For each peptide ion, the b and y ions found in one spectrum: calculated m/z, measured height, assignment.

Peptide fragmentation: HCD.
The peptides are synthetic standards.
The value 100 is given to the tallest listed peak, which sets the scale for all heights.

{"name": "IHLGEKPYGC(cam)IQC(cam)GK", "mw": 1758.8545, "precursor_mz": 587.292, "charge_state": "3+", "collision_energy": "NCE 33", "m_z": [147.113,204.134,251.150,364.165,364.234,383.173,492.223,541.742,578.284,605.789,634.826,670.310,678.393,698.821,755.363,765.338,822.360,823.893,985.423,1082.476], "intensity": [9,12,100,22,22,3,10,15,6,13,3,8,3,24,46,8,26,6,12,49], "ann": ["y1","y2","b2","y3","b3","y6^2","y4","y9^2","b10^2","y10^2","b11^2","y11^2","b6","y12^2","y13^2","y6","y7","y14^2","y8","y9"]}

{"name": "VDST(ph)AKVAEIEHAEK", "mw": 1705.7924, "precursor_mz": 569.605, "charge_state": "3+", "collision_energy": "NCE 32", "m_z": [147.113,215.103,242.629,276.155,347.193,363.693,484.251,577.314,612.833,613.294,726.378,746.856,781.349,804.369,855.421,926.458,981.429,1025.526,1153.621], "intensity": [61,76,11,13,30,18,65,33,38,60,48,72,15,84,52,100,25,83,14], "ann": ["y1","b2","y4^2","y2","y3","y6^2","y4","y10^2","y11^2","y5","y6","y13^2","b7","y14^2","y7","y8","b9","y9","y10"]}

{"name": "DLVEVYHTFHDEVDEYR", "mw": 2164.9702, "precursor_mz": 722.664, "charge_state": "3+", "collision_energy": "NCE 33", "m_z": [175.119,229.118,328.187,338.182,457.229,467.225,531.728,556.298,582.252,605.262,655.786,681.320,724.315,743.336,805.847,810.363,855.381,919.903,925.390,969.437,1062.449,1209.517,1310.565,1447.624], "intensity": [8,100,23,29,12,22,11,2,10,2,9,10,32,2,31,18,22,37,27,26,24,22,24,4], "ann": ["y1","b2","b3","y2","b4","y3","y8^2","b5","y4","y9^2","y10^2","y5","y11^2","b12^2","y12^2","y6","y13^2","y14^2","y7","y15^2","y8","y9","y10","y11"]}

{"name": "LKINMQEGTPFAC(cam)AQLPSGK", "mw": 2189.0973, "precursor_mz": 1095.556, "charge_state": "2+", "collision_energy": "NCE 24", "m_z": [388.219,501.303,600.354,857.455,860.429,931.467,1015.524,1175.588,1333.657,1802.893], "intensity": [100,20,10,20,10,10,40,60,20,40], "ann": ["y4","y5","b5","b7","y8","y9","b9","y11","y13","b16"]}

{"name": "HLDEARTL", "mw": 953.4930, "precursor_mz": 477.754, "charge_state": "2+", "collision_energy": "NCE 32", "m_z": [132.102,233.150,251.150,361.683,366.177,389.251,412.206,460.288,495.220,589.330,704.357,817.441], "intensity": [2,3,37,4,4,1,2,19,3,26,100,71], "ann": ["y1","y2","b2","b6^2","b3","y3","b7^2","y4","b4","y5","y6","y7"]}

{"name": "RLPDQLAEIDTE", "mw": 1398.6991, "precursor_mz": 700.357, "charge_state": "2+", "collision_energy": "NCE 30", "m_z": [148.060,249.108,270.192,362.211,364.135,397.730,462.251,477.219,482.272,518.793,576.306,610.331,626.830,677.299,723.415,794.452,923.495,1036.579,1151.605,1252.653], "intensity": [27,54,12,13,10,17,20,6,14,4,2,17,8,2,29,40,100,42,48,5], "ann": ["y1","y2","b2","b6^2","y3","b7^2","b8^2","y4","b4","b9^2","b10^2","b5","b11^2","y6","b6","b7","b8","b9","b10","b11"]}

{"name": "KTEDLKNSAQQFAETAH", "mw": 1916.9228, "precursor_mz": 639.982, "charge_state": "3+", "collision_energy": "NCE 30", "m_z": [156.077,227.114,230.150,328.162,338.158,359.193,457.204,474.219,494.259,528.241,558.288,587.304,622.318,666.321,675.310,695.852,715.398,722.863,731.370,780.376,795.892,803.368,844.897,846.415,881.934,895.421,931.427,987.511,1002.464,1089.496,1115.569,1203.539], "intensity": [100,20,6,20,2,4,21,10,5,33,15,18,11,6,41,4,8,15,7,5,5,20,16,3,5,24,8,6,4,4,3,4], "ann": ["y1","y2","b2","y3","y6^2","b3","y4","b4","b9^2","y5","b10^2","b5","b11^2","y12^2","y6","b12^2","b6","y13^2","b13^2","y14^2","b14^2","y7","y15^2","b15^2","b16^2","y16^2","y8","b9","y9","y10","b10","y11"]}

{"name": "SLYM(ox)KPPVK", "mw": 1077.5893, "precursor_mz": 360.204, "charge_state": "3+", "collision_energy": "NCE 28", "m_z": [147.113,201.123,220.647,246.181,284.694,343.234,358.212,364.187,439.744,440.287,496.286,568.382,715.417,736.370,878.480], "intensity": [43,26,6,6,2,24,22,2,71,100,7,66,30,1,3], "ann": ["y1","b2","y4^2","y2","y5^2","y3","y6^2","b3","y7^2","y4","y8^2","y5","y6","b6","y7"]}

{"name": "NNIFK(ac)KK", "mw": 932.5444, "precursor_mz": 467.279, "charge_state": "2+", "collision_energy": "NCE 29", "m_z": [147.113,229.093,275.208,342.177,410.258,445.313,592.382,705.466,819.509], "intensity": [18,80,14,26,27,23,100,54,7], "ann": ["y1","b2","y2","b3","y6^2","y3","y4","y5","y6"]}

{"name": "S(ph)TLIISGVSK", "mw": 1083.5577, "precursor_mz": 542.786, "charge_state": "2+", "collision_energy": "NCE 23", "m_z": [147.113,234.145,269.053,382.137,390.235,408.763,477.267,495.221,590.351,608.305,703.435,816.519,917.567], "intensity": [7,9,7,33,8,6,31,17,100,3,98,20,3], "ann": ["y1","y2","b2","b3","y4","y8^2","y5","b4","y6","b5","y7","y8","y9"]}

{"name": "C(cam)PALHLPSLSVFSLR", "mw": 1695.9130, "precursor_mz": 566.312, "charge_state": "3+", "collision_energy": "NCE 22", "m_z": [261.655,288.203,290.139,311.190,329.128,346.681,354.706,375.235,395.207,438.723,495.266,503.290,522.303,538.781,559.832,579.271,588.316,621.372,661.850,684.904,692.355,708.404,720.422,768.948,821.488,876.440,908.520,989.524,1005.573,1076.556], "intensity": [5,1,8,4,1,28,6,9,5,13,17,100,55,16,12,17,10,18,1,3,40,36,6,6,6,5,7,5,26,5], "ann": ["y4^2","y2","b5^2","y5^2","b3","b6^2","y6^2","y3","b7^2","b8^2","b9^2","y9^2","y4","b10^2","y10^2","b5","b11^2","y5","b12^2","y12^2","b6","y6","y13^2","y14^2","y7","b8","y8","b9","y9","b10"]}

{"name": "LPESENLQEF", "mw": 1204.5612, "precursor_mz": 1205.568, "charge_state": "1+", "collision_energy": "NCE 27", "m_z": [166.086,211.144,340.187,423.187,427.219,556.261,650.314,670.304,779.357,783.388,866.389,911.447,1040.490,1092.484], "intensity": [5,7,6,11,7,30,5,100,4,89,9,62,61,24], "ann": ["y1","b2","b3","y3","b4","b5","y5","b6","y6","b7","y7","b8","b9","y9"]}